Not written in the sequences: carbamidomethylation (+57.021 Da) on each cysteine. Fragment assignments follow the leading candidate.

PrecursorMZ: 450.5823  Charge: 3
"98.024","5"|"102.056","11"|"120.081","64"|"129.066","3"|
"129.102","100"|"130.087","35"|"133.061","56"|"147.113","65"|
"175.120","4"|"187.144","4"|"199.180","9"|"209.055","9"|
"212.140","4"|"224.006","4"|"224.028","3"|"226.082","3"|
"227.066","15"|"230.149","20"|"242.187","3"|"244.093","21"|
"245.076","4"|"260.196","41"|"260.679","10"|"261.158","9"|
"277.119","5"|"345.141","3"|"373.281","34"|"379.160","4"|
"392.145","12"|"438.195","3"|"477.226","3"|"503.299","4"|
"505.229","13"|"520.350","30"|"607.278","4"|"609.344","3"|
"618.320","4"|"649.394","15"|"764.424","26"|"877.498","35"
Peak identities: 147.113 = y1 | 260.196 = y2 | 373.281 = y3 | 187.144 = y3²⁺ | 520.350 = y4 | 260.679 = y4²⁺ | 649.394 = y5 | 764.424 = y6 | 877.498 = y7 | 503.299 = y8²⁺ | 244.093 = b2 | 345.141 = b3 | 129.102 = y1-H2O | 130.087 = y1-NH3 | 242.187 = y2-H2O | 609.344 = y10-NH3²⁺ | 226.082 = b2-H2O | 227.066 = b2-NH3 | 212.140 = int. TK-H2O | 230.149 = int. TK | 245.076 = int. DE | 261.158 = int. FL | 277.119 = int. EF | 392.145 = int. DEF | 505.229 = int. IDEF | 102.056 = immonium E | 120.081 = immonium F
Peptide candidates:
- DQTKIDEFLIK (99%)
PTMs: none
Calculated monoisotopic mass: 1348.7238 Da
Precursor mass error: +0.9 ppm
Bonds covered: 9 of 10
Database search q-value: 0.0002
Protein match: Enolase (BJF96_g7533, A0A2J8FR21)
Protein positions: 86-96
Protein's organism: Verticillium dahliae
Measured neutral mass: 1348.725 Da

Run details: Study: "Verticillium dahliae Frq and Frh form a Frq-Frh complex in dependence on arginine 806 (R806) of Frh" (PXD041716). The sample under study is from Verticillium dahliae JR2. Protease for the digest: trypsin. Tandem mass spectra were obtained on Q Exactive HF. Where isotope peaks gave a fragment's charge, it was converted to its singly charged m/z.